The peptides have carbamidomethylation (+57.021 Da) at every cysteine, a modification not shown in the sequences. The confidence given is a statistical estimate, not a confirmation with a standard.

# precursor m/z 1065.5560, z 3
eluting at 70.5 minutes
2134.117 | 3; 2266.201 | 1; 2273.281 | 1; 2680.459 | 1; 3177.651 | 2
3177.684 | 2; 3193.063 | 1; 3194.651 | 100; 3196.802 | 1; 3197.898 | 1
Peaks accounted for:
m/z 2273.281: y19
m/z 2680.459: y22
m/z 3194.651: parent
Putative IDs:
* DVDNAYMIKVELQSKVDLLNQEIEFLK [60%]
Measured neutral mass: 3193.646 Da

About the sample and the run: Sample species: Homo sapiens. Recorded for this sample: strain: FreeStyle 293-F; material: cells; treatment: glucagon (1-29); dose: 1 µM; time: 10 min. Enzymatic digestion was performed using trypsin.